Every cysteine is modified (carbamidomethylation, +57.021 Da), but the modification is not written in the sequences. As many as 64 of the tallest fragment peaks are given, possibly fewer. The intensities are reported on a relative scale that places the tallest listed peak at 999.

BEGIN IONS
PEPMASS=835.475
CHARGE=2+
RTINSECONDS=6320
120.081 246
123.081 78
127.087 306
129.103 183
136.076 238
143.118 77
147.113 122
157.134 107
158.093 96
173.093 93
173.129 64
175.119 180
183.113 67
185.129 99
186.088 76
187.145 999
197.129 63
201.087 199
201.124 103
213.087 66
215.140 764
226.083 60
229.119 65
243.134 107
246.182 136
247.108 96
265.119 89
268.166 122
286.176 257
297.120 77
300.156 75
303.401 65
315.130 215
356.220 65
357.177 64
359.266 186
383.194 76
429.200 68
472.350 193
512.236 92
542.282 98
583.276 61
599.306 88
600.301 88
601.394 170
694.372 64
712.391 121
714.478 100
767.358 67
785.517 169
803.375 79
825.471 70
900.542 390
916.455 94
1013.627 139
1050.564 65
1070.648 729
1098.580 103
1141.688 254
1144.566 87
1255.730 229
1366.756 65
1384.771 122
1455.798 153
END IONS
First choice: TLAENAGLDAIEILVK (0.99)
Formula: C74H128N18O25; Calculated mass: 1668.9298 Da; Share of listed intensity explained: 73%; Cleavages seen: 14 of 15
Fragment ions: y1 = 147.11, y2 = 246.18, y3 = 359.27, y4 = 472.35, y5 = 601.39, y6 = 714.48, y7 = 785.52, y8 = 900.54, y9 = 1013.63, y10 = 1070.65, y11 = 1141.69, y12 = 1255.73, y13 = 1384.77, y14 = 1455.80, b2 = 215.14, b3 = 286.18, b6 = 600.30, y1-H2O = 129.10, y13-H2O = 1366.76, b2-H2O = 197.13, b3-H2O = 268.17, b5-NH3 = 512.24, b6-NH3 = 583.28, a2 = 187.15, internal LA-CO = 157.13, internal NA-CO = 158.09, internal AE-CO = 173.09, internal LA = 185.13, internal NA = 186.09, internal AE = 201.09, internal LD-CO = 201.12, internal LD = 229.12, internal IE = 243.13, internal AEN-H2O = 297.12, internal LDA = 300.16, internal AEN = 315.13, internal IEI = 356.22, internal AGLD = 357.18, internal DAIE = 429.20

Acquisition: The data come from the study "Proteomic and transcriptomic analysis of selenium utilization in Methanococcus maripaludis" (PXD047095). The specimen is from Methanococcus maripaludis. The sample: strain: JJ (DSM 2067); genome: CP026606; material: cells; medium: McSe medium. Proteolytic enzyme: trypsin. How were the spectra acquired? On Q Exactive, using HCD.